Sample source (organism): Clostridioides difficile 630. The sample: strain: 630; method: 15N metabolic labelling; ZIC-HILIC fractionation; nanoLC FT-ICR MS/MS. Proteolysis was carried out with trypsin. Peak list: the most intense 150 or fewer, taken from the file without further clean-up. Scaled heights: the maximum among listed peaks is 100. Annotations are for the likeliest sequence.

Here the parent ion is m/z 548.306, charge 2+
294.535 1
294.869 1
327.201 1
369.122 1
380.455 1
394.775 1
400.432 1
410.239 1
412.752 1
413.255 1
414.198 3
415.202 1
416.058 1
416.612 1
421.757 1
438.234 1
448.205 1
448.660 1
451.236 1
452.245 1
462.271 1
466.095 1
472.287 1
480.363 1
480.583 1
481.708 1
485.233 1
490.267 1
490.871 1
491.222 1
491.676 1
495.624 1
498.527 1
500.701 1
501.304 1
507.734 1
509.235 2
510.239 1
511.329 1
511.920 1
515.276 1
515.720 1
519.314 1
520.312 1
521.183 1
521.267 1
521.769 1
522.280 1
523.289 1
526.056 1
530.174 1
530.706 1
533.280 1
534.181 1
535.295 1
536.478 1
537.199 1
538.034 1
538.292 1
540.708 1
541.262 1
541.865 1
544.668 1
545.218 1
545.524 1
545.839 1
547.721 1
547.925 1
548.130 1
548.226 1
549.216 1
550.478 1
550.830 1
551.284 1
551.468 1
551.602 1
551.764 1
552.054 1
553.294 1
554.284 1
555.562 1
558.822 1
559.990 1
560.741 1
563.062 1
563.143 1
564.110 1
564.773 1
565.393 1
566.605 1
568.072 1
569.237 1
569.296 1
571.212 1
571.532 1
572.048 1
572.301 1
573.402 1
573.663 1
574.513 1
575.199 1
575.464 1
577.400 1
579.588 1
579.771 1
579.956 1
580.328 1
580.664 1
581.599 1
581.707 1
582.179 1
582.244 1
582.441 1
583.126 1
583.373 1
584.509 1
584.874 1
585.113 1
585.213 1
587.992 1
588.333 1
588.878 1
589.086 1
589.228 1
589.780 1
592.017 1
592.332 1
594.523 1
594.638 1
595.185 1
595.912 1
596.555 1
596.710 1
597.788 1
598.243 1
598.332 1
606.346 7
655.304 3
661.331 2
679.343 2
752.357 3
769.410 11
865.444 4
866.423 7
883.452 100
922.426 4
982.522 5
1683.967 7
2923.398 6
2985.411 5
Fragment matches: y5 at 519.31, y6 at 606.35, y7 at 769.41, y8 at 883.45, y9 at 982.52, b3 at 327.20, b4 at 490.27, y5-H2O at 501.30, y6-H2O at 588.33, y8-H2O at 865.44, y8-NH3 at 866.42, a4 at 462.27
ID: IVNYSSATLK [90%]
PTMs: none
Chemical formula: C49H82N12O16
Backbone bonds with an ion: 5 of 9
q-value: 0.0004
Protein's organism: Clostridioides difficile
Precursor neutral mass: 1094.597 Da